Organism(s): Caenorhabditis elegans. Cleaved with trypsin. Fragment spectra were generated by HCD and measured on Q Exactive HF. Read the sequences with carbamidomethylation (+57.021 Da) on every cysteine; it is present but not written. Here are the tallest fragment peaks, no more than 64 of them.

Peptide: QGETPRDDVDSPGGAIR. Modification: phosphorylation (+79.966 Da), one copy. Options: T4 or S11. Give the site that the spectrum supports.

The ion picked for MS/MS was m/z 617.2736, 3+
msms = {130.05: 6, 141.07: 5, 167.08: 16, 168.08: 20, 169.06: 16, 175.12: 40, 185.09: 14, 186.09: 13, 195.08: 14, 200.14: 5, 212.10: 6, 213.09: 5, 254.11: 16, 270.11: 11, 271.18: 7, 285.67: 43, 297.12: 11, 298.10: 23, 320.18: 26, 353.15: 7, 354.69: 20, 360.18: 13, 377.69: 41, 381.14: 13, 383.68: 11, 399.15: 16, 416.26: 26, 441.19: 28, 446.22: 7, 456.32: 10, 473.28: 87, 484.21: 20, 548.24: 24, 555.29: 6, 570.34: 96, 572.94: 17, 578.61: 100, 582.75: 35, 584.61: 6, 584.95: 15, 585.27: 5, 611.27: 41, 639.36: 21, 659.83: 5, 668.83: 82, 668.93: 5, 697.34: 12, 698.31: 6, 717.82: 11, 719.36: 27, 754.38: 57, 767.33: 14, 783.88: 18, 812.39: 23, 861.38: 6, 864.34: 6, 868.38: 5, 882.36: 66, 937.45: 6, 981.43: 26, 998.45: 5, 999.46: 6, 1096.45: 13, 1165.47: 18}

S11 is the site: QGETPRDDVDS(ph)PGGAIR. The fragment evidence, y13++ at 717.82 and b9 at 998.45, agrees with S11 but not with T4.

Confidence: 99%
Fragment annotation: 168.08 [b2-H2O] | 169.06 [b2-NH3] | 175.12 [y1] | 186.09 [b2] | 212.10 [int(PGG)] | 271.18 [y2-NH3] | 285.67 [y6++] | 297.12 [b3-H2O] | 298.10 [b3-NH3] | 320.18 [y7-H3PO4++] | 377.69 [y8-H3PO4++] | 383.68 [b7-H2O++] | 399.15 [b4-NH3] | 416.26 [y4] | 441.19 [b8-H2O++] | 473.28 [y5] | 484.21 [int(PRDD)] | 548.24 [b10-H2O++] | 570.34 [y6] | 584.61 [p-H3PO4+++] | 611.27 [p-H2O+++] | 639.36 [y7-H3PO4] | 668.83 [y13-H3PO4++] | 698.31 [int(PRDDVD)] | 717.82 [y13++] | 719.36 [y14-H3PO4++] | 754.38 [y8-H3PO4] | 767.33 [b7-NH3] | 783.88 [y15-H3PO4++] | 812.39 [y16-H3PO4++] | 861.38 [y16++] | 882.36 [b8-NH3] | 981.43 [b9-NH3] | 998.45 [b9] | 999.46 [b9 isotope] | 1096.45 [b10-NH3]